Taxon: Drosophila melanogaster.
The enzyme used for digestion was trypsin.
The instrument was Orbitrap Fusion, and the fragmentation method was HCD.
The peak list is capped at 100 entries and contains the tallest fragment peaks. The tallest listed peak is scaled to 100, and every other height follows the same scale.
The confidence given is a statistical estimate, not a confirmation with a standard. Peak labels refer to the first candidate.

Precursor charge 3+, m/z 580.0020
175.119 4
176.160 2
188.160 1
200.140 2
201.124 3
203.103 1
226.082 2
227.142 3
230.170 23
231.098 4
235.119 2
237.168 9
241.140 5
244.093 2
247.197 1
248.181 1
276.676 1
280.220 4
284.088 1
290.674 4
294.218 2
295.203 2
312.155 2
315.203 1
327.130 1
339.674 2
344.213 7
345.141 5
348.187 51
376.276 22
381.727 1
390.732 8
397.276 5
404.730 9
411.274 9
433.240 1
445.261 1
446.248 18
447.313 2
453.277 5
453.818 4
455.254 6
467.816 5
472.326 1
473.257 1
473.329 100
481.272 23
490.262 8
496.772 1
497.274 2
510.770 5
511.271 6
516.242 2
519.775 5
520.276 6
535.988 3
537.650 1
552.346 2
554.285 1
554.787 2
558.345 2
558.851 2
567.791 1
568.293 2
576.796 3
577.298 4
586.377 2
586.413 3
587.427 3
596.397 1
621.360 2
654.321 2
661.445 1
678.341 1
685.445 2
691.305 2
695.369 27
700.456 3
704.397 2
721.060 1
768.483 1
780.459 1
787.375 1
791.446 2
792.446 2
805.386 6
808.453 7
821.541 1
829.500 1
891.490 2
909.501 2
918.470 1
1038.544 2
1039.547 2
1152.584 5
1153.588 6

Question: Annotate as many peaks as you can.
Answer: 473.329 is y2; 348.187 is b4^2+; 695.369 is b4; 230.170 is cleaved tag; 481.272 is b2; 376.276 is y1; 446.248 is b6-H2O^2+; 404.730 is b5^2+; 237.168 is y2^2+; 808.453 is b5; 344.213 is b1; 520.276 is b7^2+ isotope; 511.271 is b7-H2O^2+ isotope; 455.254 is b6^2+; 1153.588 is b8 isotope; 519.775 is b7^2+; 1152.584 is b8; 241.140 is b2^2+; 510.770 is b7-H2O^2+; 345.141 is internal TEN; 453.277 is a2; 577.298 is b8^2+ isotope; 290.674 is b3^2+; 231.098 is internal TE; 576.796 is b8^2+; 700.456 is y4; 586.413 is y3; 244.093 is internal EN; 1039.547 is b7 isotope; 339.674 is b4-NH3^2+; 552.346 is a3; 1038.544 is b7; 891.490 is b6-H2O; 226.082 is internal EN-H2O; 909.501 is b6; 568.293 is b8-H2O^2+ isotope; 829.500 is y5; 780.459 is a5; 567.791 is b8-H2O^2+; 203.103 is internal TE-CO; 327.130 is internal TEN-H2O; 678.341 is b4-NH3

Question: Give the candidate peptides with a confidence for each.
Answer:
#1 [+229.1629]-NHVDITENIPK[+229.1629] - 99%